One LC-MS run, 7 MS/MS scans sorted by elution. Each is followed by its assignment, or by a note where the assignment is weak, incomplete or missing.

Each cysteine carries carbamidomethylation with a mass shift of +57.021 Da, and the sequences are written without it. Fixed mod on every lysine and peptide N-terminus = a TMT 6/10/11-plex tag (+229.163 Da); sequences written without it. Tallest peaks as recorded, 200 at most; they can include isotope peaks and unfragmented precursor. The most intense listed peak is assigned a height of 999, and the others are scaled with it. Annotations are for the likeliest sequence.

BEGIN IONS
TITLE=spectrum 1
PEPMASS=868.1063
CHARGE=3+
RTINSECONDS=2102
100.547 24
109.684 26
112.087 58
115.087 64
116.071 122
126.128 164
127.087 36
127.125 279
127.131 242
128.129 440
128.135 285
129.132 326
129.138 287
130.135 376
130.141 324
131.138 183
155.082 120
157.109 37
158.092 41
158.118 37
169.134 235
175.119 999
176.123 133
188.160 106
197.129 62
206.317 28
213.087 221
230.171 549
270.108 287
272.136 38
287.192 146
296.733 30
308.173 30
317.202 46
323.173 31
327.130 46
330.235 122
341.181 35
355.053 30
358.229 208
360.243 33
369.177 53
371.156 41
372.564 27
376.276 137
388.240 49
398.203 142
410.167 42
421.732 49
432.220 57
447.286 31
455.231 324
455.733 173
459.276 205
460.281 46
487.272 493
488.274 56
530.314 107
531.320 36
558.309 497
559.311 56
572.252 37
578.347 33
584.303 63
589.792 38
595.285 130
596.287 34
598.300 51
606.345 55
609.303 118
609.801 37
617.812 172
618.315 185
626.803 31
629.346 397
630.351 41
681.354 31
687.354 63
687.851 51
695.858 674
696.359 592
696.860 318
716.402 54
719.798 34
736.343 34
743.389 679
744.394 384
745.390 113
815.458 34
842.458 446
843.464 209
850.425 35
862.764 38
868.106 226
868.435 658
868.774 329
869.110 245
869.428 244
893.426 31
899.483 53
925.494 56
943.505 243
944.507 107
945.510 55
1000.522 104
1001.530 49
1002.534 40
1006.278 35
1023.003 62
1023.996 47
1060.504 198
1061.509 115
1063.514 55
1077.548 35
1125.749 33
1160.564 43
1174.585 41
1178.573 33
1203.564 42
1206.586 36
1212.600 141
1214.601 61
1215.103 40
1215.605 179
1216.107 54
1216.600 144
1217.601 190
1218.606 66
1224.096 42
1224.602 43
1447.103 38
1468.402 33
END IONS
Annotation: 175.12 y1 +R | 432.22 y4 +AAD | 595.29 y5 +Y | 455.23 y8(2+) +GSR[Methyl] | 617.81 y11(2+) +PVE | 695.86 y13(2+) +GV | 1023.00 y20(2+) | 287.19 b1 +G | 358.23 b2 +A | 487.27 b3 +E | 558.31 b4 +A | 629.35 b5 +A | 743.39 b6 +N | 842.46 b7 +V | 943.51 b8 +T | 1000.52 b9 +G | 1212.60 b11 +PD | 1214.60 b23(2+) | 157.11 y1-H2O | 158.09 y1-NH3 | 272.14 y2-H2O | 1217.60 y11-NH3 | 609.30 y11-NH3(2+) | 925.49 b8-H2O | 330.24 a2 | 459.28 a3 | 530.31 a4 | 868.11 parent(3+) | 127.09 internal GP-CO | 155.08 internal GP | 169.13 internal VP-CO | 197.13 internal VP | 213.09 internal PD | 270.11 internal GPD | 327.13 internal GPDG | 369.18 internal PDGV | 371.16 internal TGPD | 112.09 immonium R-NH3 | 230.17 tag ion | 126.13 tag reporter | 127.13 tag reporter | 127.13 tag reporter | 128.13 tag reporter | 128.14 tag reporter | 129.13 tag reporter | 129.14 tag reporter | 130.14 tag reporter | 130.14 tag reporter | 131.14 tag reporter | 176.12 y1 iso1 | 455.73 y8(2+) iso1 | 460.28 a3 iso1 | 488.27 b3 iso1 | 531.32 a4 iso1 | 559.31 b4 iso1 | 596.29 y5 iso1 | 609.80 y11-NH3(2+) iso1 | 618.32 y11(2+) iso1 | 630.35 b5 iso1 | 696.36 y13(2+) iso1 | 696.86 y13(2+) iso2 | 744.39 b6 iso1 | 843.46 b7 iso1 | 868.44 parent(3+) iso1 | 868.77 parent(3+) iso2 | 869.11 parent(3+) iso3 | 944.51 b8 iso1 | 945.51 b8 iso2 | 1001.53 b9 iso1 | 1002.53 b9 iso2 | 1215.10 b23(2+) iso1 | 1218.61 y11-NH3 iso1
Suggested sequence: GAEAANVTGPDGVPVEGSR[Methyl]YAADR - 45% or GAEAANVTGPDGVPVE[Methyl]GSRYAADR - 35%
Observed mass: 2601.297 Da

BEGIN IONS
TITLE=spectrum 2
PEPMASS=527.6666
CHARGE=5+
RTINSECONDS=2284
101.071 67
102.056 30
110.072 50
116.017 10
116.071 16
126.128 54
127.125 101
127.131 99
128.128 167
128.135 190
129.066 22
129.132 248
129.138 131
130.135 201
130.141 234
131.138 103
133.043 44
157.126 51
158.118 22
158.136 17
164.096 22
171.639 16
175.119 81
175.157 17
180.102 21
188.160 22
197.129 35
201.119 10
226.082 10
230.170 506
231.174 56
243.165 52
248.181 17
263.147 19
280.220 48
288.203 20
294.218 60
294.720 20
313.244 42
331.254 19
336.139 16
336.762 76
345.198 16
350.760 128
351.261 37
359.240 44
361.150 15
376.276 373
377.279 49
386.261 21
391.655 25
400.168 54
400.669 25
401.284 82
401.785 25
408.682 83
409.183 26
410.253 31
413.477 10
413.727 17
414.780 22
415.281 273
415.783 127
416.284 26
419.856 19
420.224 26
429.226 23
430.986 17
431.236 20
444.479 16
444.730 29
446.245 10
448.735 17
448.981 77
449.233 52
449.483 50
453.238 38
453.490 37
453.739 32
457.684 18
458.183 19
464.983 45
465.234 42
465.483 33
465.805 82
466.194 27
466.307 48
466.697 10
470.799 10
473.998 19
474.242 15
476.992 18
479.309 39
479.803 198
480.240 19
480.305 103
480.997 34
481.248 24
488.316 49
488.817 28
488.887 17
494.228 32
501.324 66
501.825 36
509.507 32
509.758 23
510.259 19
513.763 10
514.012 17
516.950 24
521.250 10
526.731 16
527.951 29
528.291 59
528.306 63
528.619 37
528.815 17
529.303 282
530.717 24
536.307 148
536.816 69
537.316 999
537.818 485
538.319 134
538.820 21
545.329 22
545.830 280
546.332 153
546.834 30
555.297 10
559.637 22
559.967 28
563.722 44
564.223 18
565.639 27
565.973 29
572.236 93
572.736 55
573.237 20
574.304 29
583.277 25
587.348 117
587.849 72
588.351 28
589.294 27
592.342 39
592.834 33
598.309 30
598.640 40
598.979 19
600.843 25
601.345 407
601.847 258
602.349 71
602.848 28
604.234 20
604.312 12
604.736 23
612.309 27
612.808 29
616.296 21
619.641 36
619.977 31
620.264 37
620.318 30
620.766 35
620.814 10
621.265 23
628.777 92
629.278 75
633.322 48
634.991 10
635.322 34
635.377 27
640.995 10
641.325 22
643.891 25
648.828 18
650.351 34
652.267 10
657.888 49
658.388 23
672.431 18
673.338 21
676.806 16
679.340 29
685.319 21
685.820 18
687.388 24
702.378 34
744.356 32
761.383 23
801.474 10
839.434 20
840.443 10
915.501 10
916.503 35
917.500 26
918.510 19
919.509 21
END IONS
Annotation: 376.28 y1 +K | 536.31 y2 +C | 650.35 y3 +N | 466.19 y5(2+) +D[Cation:Ca]Q | 530.72 y6(2+) +E | 604.23 y7(2+) +M[Oxidation] | 294.22 b1(2+) +K | 350.76 b2(2+) +L | 415.28 b3(2+) +E | 479.80 b4(2+) +E | 537.32 b5(2+) +D | 601.35 b6(2+) +Q | 657.89 b7(2+) +I | 633.32 y3-NH3 | 761.38 y4-NH3 | 457.68 y5-NH3(2+) | 572.24 y7-CH4SO(2+) | 652.27 y8-NH3(2+) | 470.80 b4-H2O(2+) | 592.34 b6-H2O(2+) | 592.83 b6-NH3(2+) | 101.07 immonium Q | 102.06 immonium E | 133.04 immonium C(cam) | 230.17 tag ion | 126.13 tag reporter | 127.13 tag reporter | 127.13 tag reporter | 128.13 tag reporter | 128.14 tag reporter | 129.13 tag reporter | 129.14 tag reporter | 130.14 tag reporter | 130.14 tag reporter | 131.14 tag reporter | 231.17 tag ion iso1 | 294.72 b1(2+) iso1 | 351.26 b2(2+) iso1 | 377.28 y1 iso1 | 415.78 b3(2+) iso1 | 416.28 b3(2+) iso2 | 458.18 y5-NH3(2+) iso1 | 466.70 y5(2+) iso1 | 480.31 b4(2+) iso1 | 537.82 b5(2+) iso1 | 538.32 b5(2+) iso2 | 538.82 b5(2+) iso3 | 572.74 y7-CH4SO(2+) iso1 | 573.24 y7-CH4SO(2+) iso2 | 601.85 b6(2+) iso1 | 602.35 b6(2+) iso2 | 602.85 b6(2+) iso3 | 604.74 y7(2+) iso1 | 658.39 b7(2+) iso1
Suggested sequence: KLEEDQIIM[Oxidation]EDQNCK with a calcium ion in place of two protons (+37.947 Da); the site is not settled - 90%
Observed mass: 2633.297 Da

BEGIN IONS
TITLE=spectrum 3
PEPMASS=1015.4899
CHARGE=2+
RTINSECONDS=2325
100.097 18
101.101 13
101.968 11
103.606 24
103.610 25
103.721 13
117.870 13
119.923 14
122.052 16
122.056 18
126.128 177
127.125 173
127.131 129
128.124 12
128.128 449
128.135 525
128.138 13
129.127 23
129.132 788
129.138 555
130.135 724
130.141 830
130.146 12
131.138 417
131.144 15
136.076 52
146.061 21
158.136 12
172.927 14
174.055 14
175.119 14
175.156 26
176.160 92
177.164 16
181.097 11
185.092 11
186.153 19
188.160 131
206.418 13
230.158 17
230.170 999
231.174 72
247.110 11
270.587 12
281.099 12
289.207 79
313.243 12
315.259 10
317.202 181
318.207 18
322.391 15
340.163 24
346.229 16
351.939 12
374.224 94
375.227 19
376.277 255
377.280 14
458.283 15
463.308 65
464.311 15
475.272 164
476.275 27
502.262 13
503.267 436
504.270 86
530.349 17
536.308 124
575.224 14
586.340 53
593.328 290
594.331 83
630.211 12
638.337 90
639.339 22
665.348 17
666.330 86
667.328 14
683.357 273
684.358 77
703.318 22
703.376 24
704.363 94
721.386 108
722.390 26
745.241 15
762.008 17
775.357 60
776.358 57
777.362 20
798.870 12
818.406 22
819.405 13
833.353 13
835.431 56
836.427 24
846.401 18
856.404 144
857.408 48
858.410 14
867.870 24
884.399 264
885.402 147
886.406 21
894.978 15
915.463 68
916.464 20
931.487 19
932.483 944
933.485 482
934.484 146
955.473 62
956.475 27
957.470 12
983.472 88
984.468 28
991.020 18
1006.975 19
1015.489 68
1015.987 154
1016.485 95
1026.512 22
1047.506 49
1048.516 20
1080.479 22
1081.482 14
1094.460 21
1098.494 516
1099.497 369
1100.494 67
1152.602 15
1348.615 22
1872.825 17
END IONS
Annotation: 376.28 y1 +K | 536.31 y2 +C | 593.33 y3 +G | 721.39 y4 +Q | 835.43 y5 +N | 932.48 y6 +P | 1047.51 y7 +D | 317.20 b1 +S | 374.22 b2 +G | 503.27 b3 +E | 666.33 b4 +Y | 884.40 b5 +W[Dioxidation] | 983.47 b6 +V | 1098.49 b7 +D | 703.38 y4-H2O | 704.36 y4-NH3 | 818.41 y5-NH3 | 915.46 y6-NH3 | 1080.48 b7-H2O | 289.21 a1 | 346.23 a2 | 475.27 a3 | 638.34 a4 | 856.40 a5 | 955.47 a6 | 1006.98 parent-NH3(2+) | 1015.49 parent(2+) | 340.16 internal PNQ | 136.08 immonium Y | 230.17 tag ion | 126.13 tag reporter | 127.13 tag reporter | 127.13 tag reporter | 128.12 tag reporter | 128.13 tag reporter | 128.14 tag reporter | 128.14 tag reporter | 129.13 tag reporter | 129.13 tag reporter | 129.14 tag reporter | 130.14 tag reporter | 130.14 tag reporter | 130.15 tag reporter | 131.14 tag reporter | 131.14 tag reporter | 231.17 tag ion iso1 | 318.21 b1 iso1 | 375.23 b2 iso1 | 377.28 y1 iso1 | 476.28 a3 iso1 | 504.27 b3 iso1 | 594.33 y3 iso1 | 639.34 a4 iso1 | 667.33 b4 iso1 | 722.39 y4 iso1 | 819.41 y5-NH3 iso1 | 836.43 y5 iso1 | 857.41 a5 iso1 | 858.41 a5 iso2 | 885.40 b5 iso1 | 886.41 b5 iso2 | 916.46 y6-NH3 iso1 | 933.49 y6 iso1 | 934.48 y6 iso2 | 956.48 a6 iso1 | 957.47 a6 iso2 | 984.47 b6 iso1 | 1015.99 parent(2+) iso1 | 1016.49 parent(2+) iso2 | 1048.52 y7 iso1 | 1081.48 b7-H2O iso1 | 1099.50 b7 iso1 | 1100.49 b7 iso2
Suggested sequence: SGEYW[Dioxidation]VDPNQGCK - 90%
PTMs: dioxidation on W5; Explained intensity: 88%; Backbone bonds with an ion: 12 of 12; Observed mass: 2028.965 Da

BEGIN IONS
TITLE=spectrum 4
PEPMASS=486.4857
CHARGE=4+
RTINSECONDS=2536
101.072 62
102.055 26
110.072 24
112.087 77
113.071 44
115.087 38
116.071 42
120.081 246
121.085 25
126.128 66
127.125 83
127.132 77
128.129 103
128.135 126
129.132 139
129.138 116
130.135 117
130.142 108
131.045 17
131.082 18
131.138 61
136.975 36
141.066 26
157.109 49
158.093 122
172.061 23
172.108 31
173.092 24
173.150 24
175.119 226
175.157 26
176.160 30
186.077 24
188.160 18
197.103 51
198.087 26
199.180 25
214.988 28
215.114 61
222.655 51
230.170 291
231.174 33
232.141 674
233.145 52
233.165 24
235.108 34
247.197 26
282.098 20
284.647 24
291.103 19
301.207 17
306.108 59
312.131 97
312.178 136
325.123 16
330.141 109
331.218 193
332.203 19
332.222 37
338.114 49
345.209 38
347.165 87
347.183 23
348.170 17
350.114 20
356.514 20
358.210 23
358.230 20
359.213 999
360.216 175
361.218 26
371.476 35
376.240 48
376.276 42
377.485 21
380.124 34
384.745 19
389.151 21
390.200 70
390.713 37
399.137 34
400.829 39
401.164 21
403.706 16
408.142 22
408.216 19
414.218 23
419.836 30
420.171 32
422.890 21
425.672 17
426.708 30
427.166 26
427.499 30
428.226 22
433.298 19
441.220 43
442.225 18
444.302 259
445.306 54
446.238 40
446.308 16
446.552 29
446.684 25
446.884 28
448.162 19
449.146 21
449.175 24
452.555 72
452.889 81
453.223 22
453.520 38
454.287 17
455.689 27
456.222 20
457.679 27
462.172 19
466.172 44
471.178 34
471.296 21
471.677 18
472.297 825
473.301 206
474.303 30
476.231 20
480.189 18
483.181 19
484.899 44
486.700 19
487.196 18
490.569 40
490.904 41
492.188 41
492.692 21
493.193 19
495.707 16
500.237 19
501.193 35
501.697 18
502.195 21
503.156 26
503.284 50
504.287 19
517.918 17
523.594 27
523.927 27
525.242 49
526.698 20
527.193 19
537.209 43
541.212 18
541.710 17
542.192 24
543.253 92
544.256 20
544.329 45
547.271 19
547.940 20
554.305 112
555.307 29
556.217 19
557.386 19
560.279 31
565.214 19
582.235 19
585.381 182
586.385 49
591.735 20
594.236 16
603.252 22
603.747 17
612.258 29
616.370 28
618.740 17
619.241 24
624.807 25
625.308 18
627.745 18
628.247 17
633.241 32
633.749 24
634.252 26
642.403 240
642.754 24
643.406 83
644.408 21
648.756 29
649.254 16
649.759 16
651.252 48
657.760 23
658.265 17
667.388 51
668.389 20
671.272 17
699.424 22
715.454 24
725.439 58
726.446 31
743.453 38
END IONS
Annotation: none
Suggested sequence: unknown
Observed mass: 1941.914 Da

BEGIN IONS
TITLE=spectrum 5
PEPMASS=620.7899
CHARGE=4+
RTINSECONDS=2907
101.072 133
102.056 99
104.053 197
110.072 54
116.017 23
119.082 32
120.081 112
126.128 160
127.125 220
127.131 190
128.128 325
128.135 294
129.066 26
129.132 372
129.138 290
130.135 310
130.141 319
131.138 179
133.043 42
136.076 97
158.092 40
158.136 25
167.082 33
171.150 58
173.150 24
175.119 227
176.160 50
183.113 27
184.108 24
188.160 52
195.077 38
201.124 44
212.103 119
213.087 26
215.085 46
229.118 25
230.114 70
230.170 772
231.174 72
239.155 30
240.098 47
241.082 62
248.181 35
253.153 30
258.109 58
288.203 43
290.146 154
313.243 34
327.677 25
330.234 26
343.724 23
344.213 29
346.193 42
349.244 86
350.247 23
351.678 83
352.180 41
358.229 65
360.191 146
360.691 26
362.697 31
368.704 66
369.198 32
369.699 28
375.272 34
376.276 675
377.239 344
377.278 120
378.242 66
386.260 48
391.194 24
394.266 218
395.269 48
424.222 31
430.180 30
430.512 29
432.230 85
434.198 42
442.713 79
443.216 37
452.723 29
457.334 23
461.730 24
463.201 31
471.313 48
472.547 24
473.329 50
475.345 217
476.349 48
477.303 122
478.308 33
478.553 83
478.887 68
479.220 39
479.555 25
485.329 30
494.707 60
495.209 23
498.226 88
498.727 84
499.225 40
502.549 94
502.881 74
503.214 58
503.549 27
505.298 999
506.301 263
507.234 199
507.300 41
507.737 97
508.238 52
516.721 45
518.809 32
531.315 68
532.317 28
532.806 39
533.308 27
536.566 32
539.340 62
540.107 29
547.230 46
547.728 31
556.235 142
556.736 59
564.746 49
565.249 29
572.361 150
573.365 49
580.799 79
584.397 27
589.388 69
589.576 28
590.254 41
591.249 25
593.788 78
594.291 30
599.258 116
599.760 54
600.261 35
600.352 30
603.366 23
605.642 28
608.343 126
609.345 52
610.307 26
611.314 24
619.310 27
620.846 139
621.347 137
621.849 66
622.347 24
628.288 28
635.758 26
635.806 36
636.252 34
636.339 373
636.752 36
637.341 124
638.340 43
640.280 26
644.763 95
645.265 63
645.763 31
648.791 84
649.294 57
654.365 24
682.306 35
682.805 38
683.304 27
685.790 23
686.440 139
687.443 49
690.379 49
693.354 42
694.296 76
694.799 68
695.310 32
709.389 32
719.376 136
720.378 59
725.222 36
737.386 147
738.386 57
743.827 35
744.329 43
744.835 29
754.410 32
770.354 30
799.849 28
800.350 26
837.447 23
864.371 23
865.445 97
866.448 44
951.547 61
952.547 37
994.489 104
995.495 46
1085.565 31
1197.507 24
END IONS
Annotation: 376.28 y1 +K | 475.35 y2 +V | 589.39 y3 +N | 686.44 y4 +P | 343.72 y4(2+) | 507.23 y6(2+) +E[Cation:Ca]C | 564.75 y7(2+) +D | 644.76 y8(2+) +C | 694.30 y9(2+) +V | 743.83 y10(2+) +V | 377.24 b1 +F | 505.30 b2 +Q | 636.34 b3 +M | 737.39 b4 +T | 865.45 b5 +Q | 994.49 b6 +E | 457.33 y2-H2O | 572.36 y3-NH3 | 498.23 y6-H2O(2+) | 556.24 y7-NH3(2+) | 635.76 y8-H2O(2+) | 636.25 y8-NH3(2+) | 685.79 y9-NH3(2+) | 719.38 b4-H2O | 349.24 a1 | 477.30 a2 | 608.34 a3 | 709.39 a4 | 837.45 a5 | 184.11 internal PN-CO | 201.12 internal EV-CO | 212.10 internal PN | 229.12 internal EV | 230.11 internal TQ | 240.10 internal QE-H2O | 258.11 internal QE | 540.11 internal DE[Cation:Ca]CP | 101.07 immonium Q | 102.06 immonium E | 104.05 immonium M | 120.08 immonium F | 133.04 immonium C(cam) | 230.17 tag ion | 126.13 tag reporter | 127.13 tag reporter | 127.13 tag reporter | 128.13 tag reporter | 128.14 tag reporter | 129.13 tag reporter | 129.14 tag reporter | 130.14 tag reporter | 130.14 tag reporter | 131.14 tag reporter | 231.17 tag ion iso1 | 350.25 a1 iso1 | 377.28 y1 iso1 | 378.24 b1 iso1 | 476.35 y2 iso1 | 478.31 a2 iso1 | 498.73 y6-H2O(2+) iso1 | 499.23 y6-H2O(2+) iso2 | 506.30 b2 iso1 | 507.30 b2 iso2 | 507.74 y6(2+) iso1 | 508.24 y6(2+) iso2 | 556.74 y7-NH3(2+) iso1 | 565.25 y7(2+) iso1 | 573.37 y3-NH3 iso1 | 609.35 a3 iso1 | 636.75 y8-NH3(2+) iso1 | 637.34 b3 iso1 | 638.34 b3 iso2 | 645.27 y8(2+) iso1 | 645.76 y8(2+) iso2 | 687.44 y4 iso1 | 694.80 y9(2+) iso1 | 720.38 b4-H2O iso1 | 738.39 b4 iso1 | 744.33 y10(2+) iso1 | 744.84 y10(2+) iso2 | 866.45 b5 iso1 | 995.50 b6 iso1
Suggested sequence: FQMTQEVVCDECPNVK and a calcium ion in place of two protons (+37.947 Da), position not fixed by the fragments - 90%
Observed mass: 2479.130 Da

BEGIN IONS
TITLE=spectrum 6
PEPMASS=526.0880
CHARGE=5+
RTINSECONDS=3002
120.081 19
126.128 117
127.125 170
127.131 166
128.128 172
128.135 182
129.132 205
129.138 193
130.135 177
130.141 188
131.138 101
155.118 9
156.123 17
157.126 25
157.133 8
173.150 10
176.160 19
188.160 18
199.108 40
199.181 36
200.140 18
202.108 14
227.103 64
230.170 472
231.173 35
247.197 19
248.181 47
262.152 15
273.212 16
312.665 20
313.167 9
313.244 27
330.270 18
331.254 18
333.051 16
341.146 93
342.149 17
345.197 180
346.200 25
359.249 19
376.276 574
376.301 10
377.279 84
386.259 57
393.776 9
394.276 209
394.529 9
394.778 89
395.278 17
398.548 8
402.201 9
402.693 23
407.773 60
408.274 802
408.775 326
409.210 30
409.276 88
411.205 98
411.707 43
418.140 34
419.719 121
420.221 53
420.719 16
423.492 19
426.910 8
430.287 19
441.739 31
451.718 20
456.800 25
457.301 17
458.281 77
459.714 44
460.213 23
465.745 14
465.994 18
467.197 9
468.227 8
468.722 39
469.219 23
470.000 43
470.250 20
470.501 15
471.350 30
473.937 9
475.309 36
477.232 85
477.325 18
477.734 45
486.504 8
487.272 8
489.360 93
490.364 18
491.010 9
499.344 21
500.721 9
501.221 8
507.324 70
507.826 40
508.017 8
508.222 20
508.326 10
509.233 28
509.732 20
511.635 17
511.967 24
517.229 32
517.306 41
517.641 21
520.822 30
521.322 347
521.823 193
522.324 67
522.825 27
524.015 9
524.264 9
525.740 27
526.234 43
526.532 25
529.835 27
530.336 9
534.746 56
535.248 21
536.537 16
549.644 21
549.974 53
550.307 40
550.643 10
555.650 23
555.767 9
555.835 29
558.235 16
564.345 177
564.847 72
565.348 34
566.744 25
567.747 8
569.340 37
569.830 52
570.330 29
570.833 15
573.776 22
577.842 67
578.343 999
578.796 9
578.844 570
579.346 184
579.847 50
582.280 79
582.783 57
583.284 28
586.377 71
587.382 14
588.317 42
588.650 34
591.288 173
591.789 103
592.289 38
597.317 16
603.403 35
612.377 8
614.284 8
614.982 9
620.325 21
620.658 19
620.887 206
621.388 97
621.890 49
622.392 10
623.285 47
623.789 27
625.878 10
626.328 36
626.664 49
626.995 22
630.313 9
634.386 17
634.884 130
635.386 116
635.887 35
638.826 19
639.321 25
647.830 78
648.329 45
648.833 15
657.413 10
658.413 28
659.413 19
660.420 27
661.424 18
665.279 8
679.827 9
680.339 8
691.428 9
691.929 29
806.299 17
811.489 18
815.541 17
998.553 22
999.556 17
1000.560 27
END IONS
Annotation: 376.28 y1 +K | 489.36 y2 +I | 603.40 y3 +N | 509.23 y6(2+) +D[Cation:Ca]NM[Oxidation] | 566.74 y7(2+) +D | 623.29 y8(2+) +L | 679.83 y9(2+) +L | 345.20 b1 +D | 458.28 b2 +L | 815.54 b3 +K | 408.27 b3(2+) | 456.80 b4(2+) +P | 521.32 b5(2+) +E | 578.34 b6(2+) +N | 634.88 b7(2+) +I | 691.43 b8(2+) +L | 359.25 y1-NH3 | 471.35 y2-H2O | 586.38 y3-NH3 | 477.23 y6-CH4SO(2+) | 500.72 y6-NH3(2+) | 534.75 y7-CH4SO(2+) | 558.24 y7-NH3(2+) | 591.29 y8-CH4SO(2+) | 614.28 y8-H2O(2+) | 647.83 y9-CH4SO(2+) | 569.34 b6-H2O(2+) | 569.83 b6-NH3(2+) | 625.88 b7-H2O(2+) | 430.29 a2 | 199.11 internal PE-CO | 227.10 internal PE | 341.15 internal PEN | 230.17 tag ion | 126.13 tag reporter | 127.13 tag reporter | 127.13 tag reporter | 128.13 tag reporter | 128.14 tag reporter | 129.13 tag reporter | 129.14 tag reporter | 130.14 tag reporter | 130.14 tag reporter | 131.14 tag reporter | 231.17 tag ion iso1 | 342.15 internal PEN iso1 | 346.20 b1 iso1 | 377.28 y1 iso1 | 408.78 b3(2+) iso1 | 409.28 b3(2+) iso2 | 457.30 b4(2+) iso1 | 477.73 y6-CH4SO(2+) iso1 | 490.36 y2 iso1 | 501.22 y6-NH3(2+) iso1 | 509.73 y6(2+) iso1 | 521.82 b5(2+) iso1 | 522.32 b5(2+) iso2 | 522.83 b5(2+) iso3 | 535.25 y7-CH4SO(2+) iso1 | 570.33 b6-NH3(2+) iso1 | 570.83 b6-NH3(2+) iso2 | 578.84 b6(2+) iso1 | 579.35 b6(2+) iso2 | 579.85 b6(2+) iso3 | 587.38 y3-NH3 iso1 | 591.79 y8-CH4SO(2+) iso1 | 592.29 y8-CH4SO(2+) iso2 | 623.79 y8(2+) iso1 | 635.39 b7(2+) iso1 | 635.89 b7(2+) iso2 | 648.33 y9-CH4SO(2+) iso1 | 648.83 y9-CH4SO(2+) iso2
Suggested sequence: DLKPENILLDDNM[Oxidation]NIK with a calcium ion in place of two protons (+37.947 Da) (unlocalised) - 90%
Observed mass: 2625.404 Da

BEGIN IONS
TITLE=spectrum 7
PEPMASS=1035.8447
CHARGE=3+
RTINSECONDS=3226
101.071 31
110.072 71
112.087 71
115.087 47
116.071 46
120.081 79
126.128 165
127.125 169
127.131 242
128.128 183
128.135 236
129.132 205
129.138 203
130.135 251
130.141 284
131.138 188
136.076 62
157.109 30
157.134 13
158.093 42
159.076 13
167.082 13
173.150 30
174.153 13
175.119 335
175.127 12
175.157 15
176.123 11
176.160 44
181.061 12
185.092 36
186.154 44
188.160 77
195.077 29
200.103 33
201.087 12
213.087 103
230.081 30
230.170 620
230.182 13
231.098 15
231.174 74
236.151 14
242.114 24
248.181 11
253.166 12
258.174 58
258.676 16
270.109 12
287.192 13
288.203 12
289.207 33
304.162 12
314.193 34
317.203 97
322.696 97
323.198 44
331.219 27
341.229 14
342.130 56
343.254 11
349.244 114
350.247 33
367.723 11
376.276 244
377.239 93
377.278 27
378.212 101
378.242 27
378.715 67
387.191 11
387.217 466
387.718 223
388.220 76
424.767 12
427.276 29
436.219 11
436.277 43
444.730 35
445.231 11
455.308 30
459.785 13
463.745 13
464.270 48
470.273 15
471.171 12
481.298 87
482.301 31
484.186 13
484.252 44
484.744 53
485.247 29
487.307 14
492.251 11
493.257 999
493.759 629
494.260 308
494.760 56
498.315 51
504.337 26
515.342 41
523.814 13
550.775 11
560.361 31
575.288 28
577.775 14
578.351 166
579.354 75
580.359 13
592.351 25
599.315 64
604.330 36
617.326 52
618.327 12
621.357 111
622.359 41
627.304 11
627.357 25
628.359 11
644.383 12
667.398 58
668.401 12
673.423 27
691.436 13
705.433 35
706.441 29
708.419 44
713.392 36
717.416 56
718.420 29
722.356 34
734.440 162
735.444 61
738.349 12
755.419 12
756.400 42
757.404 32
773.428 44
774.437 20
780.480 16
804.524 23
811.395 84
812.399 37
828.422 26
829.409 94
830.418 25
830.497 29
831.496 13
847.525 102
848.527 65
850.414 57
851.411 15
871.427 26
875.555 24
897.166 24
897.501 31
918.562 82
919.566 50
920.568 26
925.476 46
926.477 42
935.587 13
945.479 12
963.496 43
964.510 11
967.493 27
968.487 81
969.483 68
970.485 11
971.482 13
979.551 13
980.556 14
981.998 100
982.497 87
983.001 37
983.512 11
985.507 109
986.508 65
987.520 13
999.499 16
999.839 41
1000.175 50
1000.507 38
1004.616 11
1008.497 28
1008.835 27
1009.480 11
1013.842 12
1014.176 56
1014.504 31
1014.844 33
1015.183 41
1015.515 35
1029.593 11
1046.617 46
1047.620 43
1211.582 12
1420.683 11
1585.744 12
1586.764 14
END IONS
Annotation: 175.12 y1 +R | 331.22 y2 +R | 515.34 y4 +AL | 258.17 y4(2+) | 644.38 y5 +E | 322.70 y5(2+) | 773.43 y6 +E | 387.22 y6(2+) | 444.73 y7(2+) +D | 985.51 y8 +P | 493.26 y8(2+) | 550.78 y9(2+) +D | 317.20 b1 +S | 464.27 b2 +F | 1046.62 b7 | 523.81 b7(2+) | 157.11 y1-H2O | 158.09 y1-NH3 | 314.19 y2-NH3 | 427.28 y3-NH3 | 498.32 y4-NH3 | 627.36 y5-NH3 | 755.42 y6-H2O | 756.40 y6-NH3 | 378.21 y6-H2O(2+) | 871.43 y7-NH3 | 436.22 y7-NH3(2+) | 967.49 y8-H2O | 968.49 y8-NH3 | 484.25 y8-H2O(2+) | 484.74 y8-NH3(2+) | 1029.59 b7-NH3 | 289.21 a1 | 436.28 a2 | 1013.84 parent-CH4SO(3+) | 159.08 internal TG | 185.09 internal DP-CO | 201.09 internal AQ[Deamidated] | 213.09 internal DP | 231.10 internal TE | 341.23 internal ALR | 342.13 internal PDE | 470.27 internal EALR | 471.17 internal PDEE | 101.07 immonium Q | 112.09 immonium R-NH3 | 120.08 immonium F | 136.08 immonium Y | 230.17 tag ion | 126.13 tag reporter | 127.13 tag reporter | 127.13 tag reporter | 128.13 tag reporter | 128.14 tag reporter | 129.13 tag reporter | 129.14 tag reporter | 130.14 tag reporter | 130.14 tag reporter | 131.14 tag reporter | 176.12 y1 iso1 | 231.17 tag ion iso1 | 258.68 y4(2+) iso1 | 323.20 y5(2+) iso1 | 378.72 y6-H2O(2+) iso1 | 387.72 y6(2+) iso1 | 388.22 y6(2+) iso2 | 445.23 y7(2+) iso1 | 485.25 y8-NH3(2+) iso1 | 493.76 y8(2+) iso1 | 494.26 y8(2+) iso2 | 494.76 y8(2+) iso3 | 628.36 y5-NH3 iso1 | 757.40 y6-NH3 iso1 | 774.44 y6 iso1 | 969.48 y8-NH3 iso1 | 970.49 y8-NH3 iso2 | 971.48 y8-NH3 iso3 | 986.51 y8 iso1 | 987.52 y8 iso2 | 1014.18 parent-CH4SO(3+) iso1 | 1014.50 parent-CH4SO(3+) iso2 | 1014.84 parent-CH4SO(3+) iso3 | 1047.62 b7 iso1
Suggested sequence: SFRILAQ[Deamidated]M[Oxidation]TGTEYMQDPDEEALRR via the M+2 peak - 90%
PTMs: deamidation on Q7 and oxidation on M8; Explained intensity: 66%; Backbone bonds with an ion: 11 of 23; Observed mass: 3104.512 Da (M+2 peak)

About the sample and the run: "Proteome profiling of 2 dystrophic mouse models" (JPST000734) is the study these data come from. organism=Mus musculus. Experimental condition: strain: C57BL/6 background; material: tibialis anterior muscle; health: mixed: healthy and Duchenne muscular dystrophy models; time: 16 weeks of age; multiplexed genotypes: wild type, mdx, mdx52 (3 mice each); fraction: IEF fraction 31. Cleaved with trypsin. Acquired on Q Exactive with HCD.